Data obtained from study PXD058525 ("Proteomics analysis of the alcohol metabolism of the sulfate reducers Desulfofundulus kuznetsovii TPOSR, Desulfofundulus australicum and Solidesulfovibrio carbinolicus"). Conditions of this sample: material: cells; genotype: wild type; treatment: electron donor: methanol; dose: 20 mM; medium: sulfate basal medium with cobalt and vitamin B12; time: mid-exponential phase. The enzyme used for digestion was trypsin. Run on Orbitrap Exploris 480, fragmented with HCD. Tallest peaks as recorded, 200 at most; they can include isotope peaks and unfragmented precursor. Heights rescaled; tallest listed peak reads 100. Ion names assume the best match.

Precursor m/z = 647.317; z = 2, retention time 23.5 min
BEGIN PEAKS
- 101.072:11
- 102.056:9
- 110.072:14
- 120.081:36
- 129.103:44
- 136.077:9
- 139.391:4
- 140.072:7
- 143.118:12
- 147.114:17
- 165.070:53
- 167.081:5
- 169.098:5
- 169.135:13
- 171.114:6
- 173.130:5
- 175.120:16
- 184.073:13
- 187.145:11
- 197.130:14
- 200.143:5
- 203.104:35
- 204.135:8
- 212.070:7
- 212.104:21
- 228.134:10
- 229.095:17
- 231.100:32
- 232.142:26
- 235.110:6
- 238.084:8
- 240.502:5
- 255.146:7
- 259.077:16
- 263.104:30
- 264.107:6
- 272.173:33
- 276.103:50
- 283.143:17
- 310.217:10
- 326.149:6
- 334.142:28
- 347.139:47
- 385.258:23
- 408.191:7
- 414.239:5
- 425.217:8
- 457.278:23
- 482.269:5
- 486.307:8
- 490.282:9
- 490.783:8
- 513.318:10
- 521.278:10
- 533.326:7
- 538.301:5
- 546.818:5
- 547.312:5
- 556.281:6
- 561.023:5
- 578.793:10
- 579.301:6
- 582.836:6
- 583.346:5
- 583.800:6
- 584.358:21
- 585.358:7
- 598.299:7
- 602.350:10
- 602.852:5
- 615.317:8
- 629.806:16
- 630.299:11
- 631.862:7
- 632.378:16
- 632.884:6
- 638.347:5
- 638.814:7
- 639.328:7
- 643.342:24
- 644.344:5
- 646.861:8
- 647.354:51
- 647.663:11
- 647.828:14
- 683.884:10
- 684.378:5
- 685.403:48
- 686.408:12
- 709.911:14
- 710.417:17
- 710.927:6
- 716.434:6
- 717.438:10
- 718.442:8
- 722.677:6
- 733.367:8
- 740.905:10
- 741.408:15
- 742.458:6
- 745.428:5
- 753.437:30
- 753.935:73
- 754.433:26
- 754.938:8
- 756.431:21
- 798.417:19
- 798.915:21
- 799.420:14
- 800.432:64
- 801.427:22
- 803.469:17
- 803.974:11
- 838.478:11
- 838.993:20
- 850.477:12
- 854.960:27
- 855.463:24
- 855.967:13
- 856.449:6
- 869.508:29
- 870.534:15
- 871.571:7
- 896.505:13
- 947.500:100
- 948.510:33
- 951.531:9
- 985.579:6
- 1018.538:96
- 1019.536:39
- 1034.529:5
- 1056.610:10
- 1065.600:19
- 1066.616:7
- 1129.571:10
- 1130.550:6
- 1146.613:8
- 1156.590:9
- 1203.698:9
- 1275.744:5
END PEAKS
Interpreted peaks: 101.072 Q immonium, 120.081 F immonium, 175.120 y1, 212.104 b2-64, 255.146 y2-17, 259.077 b2-17, 272.173 y2, 276.103 b2, 283.143 b3-64, 334.142 int. AFD, 347.139 b3, 385.258 y3, 414.239 int. TAQL, 513.318 y4, 584.358 y5, 585.358 y5 isotope, 615.317 precursor-64^2+, 638.814 precursor-17^2+, 685.403 y6, 686.408 y6 isotope, 800.432 y7, 947.500 y8, 948.510 y8 isotope, 1018.538 y9, 1019.536 y9 isotope, 1129.571 y10-17
What it could be:
1. M(+15.99)QAFDTAQLPR: 99%
Chemical formula: C55H88N16O18S
Bond coverage: 9 of 10
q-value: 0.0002
Observed mass: 1292.619 Da
Stretches of unproven order: M1-Q2
Probably co-isolated: NNPVLIGEPGVGK, 2+, precursor 647.37. Ions: 147.114 y1, 204.135 y2, 229.095 b2, 326.149 b3, 425.217 b4, 457.278 y5, 538.301 b5, 643.342 y7, 756.431 y8